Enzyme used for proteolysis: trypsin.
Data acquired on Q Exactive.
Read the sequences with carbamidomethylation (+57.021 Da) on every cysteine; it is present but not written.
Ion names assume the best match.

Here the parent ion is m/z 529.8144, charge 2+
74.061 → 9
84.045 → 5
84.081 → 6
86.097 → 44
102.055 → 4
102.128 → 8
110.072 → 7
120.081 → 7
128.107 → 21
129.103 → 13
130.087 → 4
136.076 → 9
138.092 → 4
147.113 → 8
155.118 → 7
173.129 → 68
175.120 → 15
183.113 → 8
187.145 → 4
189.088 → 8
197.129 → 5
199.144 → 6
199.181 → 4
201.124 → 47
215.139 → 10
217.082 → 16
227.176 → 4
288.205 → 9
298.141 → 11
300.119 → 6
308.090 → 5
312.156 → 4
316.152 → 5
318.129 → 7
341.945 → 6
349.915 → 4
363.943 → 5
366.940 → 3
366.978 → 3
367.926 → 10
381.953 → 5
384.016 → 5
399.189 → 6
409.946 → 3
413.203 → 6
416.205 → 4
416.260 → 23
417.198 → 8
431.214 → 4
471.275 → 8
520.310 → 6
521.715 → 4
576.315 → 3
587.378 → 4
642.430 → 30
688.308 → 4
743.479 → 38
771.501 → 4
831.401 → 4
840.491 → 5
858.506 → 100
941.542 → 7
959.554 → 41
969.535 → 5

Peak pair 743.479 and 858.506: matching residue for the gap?
That is a gap of 115.027, so it matches aspartate (D) (residue mass 115.027).

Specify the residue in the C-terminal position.
The residue is arginine (R).

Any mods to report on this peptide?
Modifications to report: none.

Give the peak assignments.
* 175.120 = y1 +R
* 288.205 = y2 +L
* 416.260 = y3 +Q
* 642.430 = y5 +LI
* 743.479 = y6 +T
* 858.506 = y7 +D
* 959.554 = y8 +T
* 201.124 = b2 +VT
* 316.152 = b3 +D
* 417.198 = b4 +T
* 840.491 = y7-H2O
* 941.542 = y8-H2O
* 471.275 = y8-H2O++
* 183.113 = b2-H2O
* 298.141 = b3-H2O
* 399.189 = b4-H2O
* 173.129 = a2
* 187.145 = internal TL-CO
* 189.088 = internal TD-CO
* 197.129 = internal TL-H2O
* 199.181 = internal LI-CO
* 215.139 = internal TL
* 217.082 = internal TD
* 227.176 = internal LI
* 300.119 = internal TDT-H2O
* 318.129 = internal TDT
* 431.214 = internal TDTL
* 74.061 = imm. T
* 84.045 = imm. Q-NH3
* 86.097 = imm. L/I

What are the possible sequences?
* VTDTLIQLR (0.99)

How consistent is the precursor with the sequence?
theoretical_mz=529.8139; error=+1.0 ppm.

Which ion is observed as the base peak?
It is y7 at m/z 858.506: the last 7 residues (DTLIQLR), charge 1+.

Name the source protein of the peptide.
Putative conserved secreted protein (A0A4D5RK52, Ixodes scapularis), residues 228 to 236 (other genes whose proteins hold it: 1).